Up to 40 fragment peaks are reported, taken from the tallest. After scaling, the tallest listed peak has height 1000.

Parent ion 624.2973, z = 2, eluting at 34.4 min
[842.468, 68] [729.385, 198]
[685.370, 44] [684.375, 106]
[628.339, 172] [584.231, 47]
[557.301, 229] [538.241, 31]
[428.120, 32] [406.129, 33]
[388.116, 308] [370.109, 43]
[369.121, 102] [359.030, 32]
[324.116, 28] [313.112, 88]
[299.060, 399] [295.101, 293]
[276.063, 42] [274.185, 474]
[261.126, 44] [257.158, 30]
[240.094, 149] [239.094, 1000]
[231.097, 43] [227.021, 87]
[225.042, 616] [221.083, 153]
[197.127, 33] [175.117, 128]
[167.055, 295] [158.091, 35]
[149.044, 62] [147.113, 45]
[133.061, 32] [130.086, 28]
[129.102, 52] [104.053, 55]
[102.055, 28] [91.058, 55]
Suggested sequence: EEM(ox)LTAPADVR
ID confidence: 99%
Modifications: oxidation on M3 | Calculated mass: 1246.5864 Da | Precursor mass error: -5.1 ppm | Backbone bonds with an ion: 6 of 10 | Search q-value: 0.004 | Protein: DUF6754 domain-containing protein (NITMOv2_3300, A0A0K2GFG0) | Position in protein: 24-34 | Species: Nitrospira moscoviensis | Observed mass: 1246.580 Da | Order taken from the database: E1-M3, P7-D9
Marked peaks: a1 (102.055) | M immonium (104.053) | y1-NH3 (158.091) | y1 (175.117) | a2 (231.097) | y2-NH3 (257.158) | y2 (274.185) | b3-H2O (388.116) | b3 (406.129) | y5 (557.301) | y6 (628.339) | y7 (729.385) | y8 (842.468)

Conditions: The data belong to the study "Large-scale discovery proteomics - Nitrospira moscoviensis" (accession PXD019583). The origin of the sample is Nitrospira moscoviensis. Sample details: run type: fraction series; strain: M-1; genome: NZ_CP011801.1; material: cells; medium: NOB mineral salts medium with nitrite; setting: membrane bioreactor, steady state; extract: soluble protein fraction, high pH reversed-phase fractionated; fraction: high pH fraction 2. The sample was digested using trypsin. Instrument = Q Exactive.